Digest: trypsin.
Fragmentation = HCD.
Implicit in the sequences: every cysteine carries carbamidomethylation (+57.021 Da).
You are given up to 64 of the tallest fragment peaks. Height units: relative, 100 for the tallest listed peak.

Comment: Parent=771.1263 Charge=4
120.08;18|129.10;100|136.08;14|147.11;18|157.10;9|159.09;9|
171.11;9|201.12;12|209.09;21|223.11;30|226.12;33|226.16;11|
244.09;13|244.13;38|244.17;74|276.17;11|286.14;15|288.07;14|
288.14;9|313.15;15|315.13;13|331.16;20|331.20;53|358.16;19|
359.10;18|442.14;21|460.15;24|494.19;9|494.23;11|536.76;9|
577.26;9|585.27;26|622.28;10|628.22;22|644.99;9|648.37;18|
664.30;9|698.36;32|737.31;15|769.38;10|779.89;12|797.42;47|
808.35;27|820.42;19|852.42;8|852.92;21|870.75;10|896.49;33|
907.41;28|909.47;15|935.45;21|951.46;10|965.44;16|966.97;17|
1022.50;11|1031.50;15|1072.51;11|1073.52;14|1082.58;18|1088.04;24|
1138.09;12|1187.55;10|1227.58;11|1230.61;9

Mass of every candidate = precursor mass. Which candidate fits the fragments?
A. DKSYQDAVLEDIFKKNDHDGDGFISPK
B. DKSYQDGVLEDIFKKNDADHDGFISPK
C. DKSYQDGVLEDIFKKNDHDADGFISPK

A, sequence DKSYQDAVLEDIFKKNDHDGDGFISPK.

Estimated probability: 99%
Peak assignments: 120.08 F immonium, 129.10 y1-H2O, 136.08 Y immonium, 147.11 y1, 157.10 y3-H2O(2+), 171.11 AV internal, 201.12 IS internal, 226.12 b2-H2O, 226.16 y2-H2O, 244.09 QD internal, 244.13 b2, 244.17 y2, 276.17 FK internal, 286.14 DAV internal, 313.15 b3-H2O, 315.13 QDA internal, 331.16 b3, 331.20 y3, 358.16 LED internal, 494.19 SYQD internal, 494.23 b4, 536.76 y10(2+), 585.27 y11-H2O(2+), 622.28 b5, 644.99 y17(3+), 648.37 y6, 737.31 b6, 808.35 b7, 820.42 y8, 852.92 y15(2+), 907.41 b8, 909.47 y16(2+), 935.45 y9, 966.97 y17(2+), 1022.50 y18-H2O(2+), 1031.50 y18(2+), 1072.51 y10, 1073.52 y10 M+1, 1088.04 y19(2+), 1187.55 y11, 1230.61 y22(2+)